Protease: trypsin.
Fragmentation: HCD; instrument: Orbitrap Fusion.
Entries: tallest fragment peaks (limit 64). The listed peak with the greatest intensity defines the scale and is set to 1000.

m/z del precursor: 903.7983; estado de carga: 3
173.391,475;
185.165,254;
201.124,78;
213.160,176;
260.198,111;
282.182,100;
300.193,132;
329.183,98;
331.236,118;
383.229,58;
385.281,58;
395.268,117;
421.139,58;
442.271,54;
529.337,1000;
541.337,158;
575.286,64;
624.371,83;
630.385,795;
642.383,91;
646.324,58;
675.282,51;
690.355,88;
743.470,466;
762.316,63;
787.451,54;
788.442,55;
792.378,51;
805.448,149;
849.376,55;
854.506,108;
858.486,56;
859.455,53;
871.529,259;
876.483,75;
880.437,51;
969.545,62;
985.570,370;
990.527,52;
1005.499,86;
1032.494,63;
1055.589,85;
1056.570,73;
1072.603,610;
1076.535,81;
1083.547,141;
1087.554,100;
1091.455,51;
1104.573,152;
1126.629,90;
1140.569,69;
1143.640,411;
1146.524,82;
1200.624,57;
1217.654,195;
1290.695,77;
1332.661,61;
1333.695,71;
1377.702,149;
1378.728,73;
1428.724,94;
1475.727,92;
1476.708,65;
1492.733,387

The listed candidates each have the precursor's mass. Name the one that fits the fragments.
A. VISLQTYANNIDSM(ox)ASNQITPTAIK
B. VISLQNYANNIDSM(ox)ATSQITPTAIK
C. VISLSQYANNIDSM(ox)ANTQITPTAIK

Answer: A (VISLQTYANNIDSM(ox)ASNQITPTAIK).

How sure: 0.99
Assignments:
260.20: y2
331.24: y3
529.34: y5
630.39: y6
743.47: y7
871.53: y8
985.57: y9
1072.60: y10
1143.64: y11
1377.70: y13
1492.73: y14
213.16: b2
300.19: b3
541.34: b5
642.38: b6
805.45: b7
876.48: b8
990.53: b9
1104.57: b10
1217.65: b11
854.51: y8-NH3
282.18: b3-H2O
395.27: b4-H2O
624.37: b6-H2O
859.46: b8-NH3
1087.55: b10-NH3
1200.62: b11-NH3
185.17: a2
201.12: int IS
329.18: int SLQ
383.23: int PTAI
421.14: int DSM(ox)A
442.27: int ISLQ